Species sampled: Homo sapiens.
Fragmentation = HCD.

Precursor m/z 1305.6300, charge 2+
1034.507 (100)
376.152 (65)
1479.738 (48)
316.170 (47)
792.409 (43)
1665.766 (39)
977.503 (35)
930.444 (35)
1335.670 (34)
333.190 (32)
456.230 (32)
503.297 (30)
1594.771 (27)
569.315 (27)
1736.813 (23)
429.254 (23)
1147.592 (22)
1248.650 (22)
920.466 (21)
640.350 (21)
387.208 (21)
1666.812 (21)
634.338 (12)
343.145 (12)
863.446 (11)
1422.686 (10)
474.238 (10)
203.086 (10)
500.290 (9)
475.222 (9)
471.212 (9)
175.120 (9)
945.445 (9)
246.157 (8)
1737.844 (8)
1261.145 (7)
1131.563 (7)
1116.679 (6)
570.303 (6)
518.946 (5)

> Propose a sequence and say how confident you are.
* AMILASASEAADGSSTLGGGAGTMGLSAR (confident, 99%)

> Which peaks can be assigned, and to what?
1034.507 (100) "y12"
376.152 (65) "?"
1479.738 (48) "y17"
316.170 (47) "b3"
792.409 (43) "y8"
1665.766 (39) "y19"
977.503 (35) "?"
930.444 (35) "?"
1335.670 (34) "y15"
333.190 (32) "y3"
456.230 (32) "?"
503.297 (30) "y5"
1594.771 (27) "y18"
569.315 (27) "b6-H2O"
1736.813 (23) "y20"
429.254 (23) "b4"
1147.592 (22) "y13"
1248.650 (22) "y14"
920.466 (21) "y10"
640.350 (21) "b7-H2O"
387.208 (21) "?"
1666.812 (21) "?"
634.338 (12) "y6"
343.145 (12) "?"
863.446 (11) "y9"
1422.686 (10) "y16"
474.238 (10) "?"
203.086 (10) "b2"
500.290 (9) "b5"
475.222 (9) "?"
471.212 (9) "?"
175.120 (9) "y1"
945.445 (9) "?"
246.157 (8) "y2"
1737.844 (8) "?"
1261.145 (7) "?"
1131.563 (7) "?"
1116.679 (6) "?"
570.303 (6) "?"
518.946 (5) "?"

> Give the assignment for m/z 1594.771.
m/z 1594.771 is y18: the last 18 residues (DGSSTLGGGAGTMGLSAR), charge 1+.

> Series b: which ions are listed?
b2, b3, b4 and b5.

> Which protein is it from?
Protocadherin gamma-A1 (PCDHGA1, Q9Y5H4), residues 849 to 877; number of other genes with the same peptide: 21.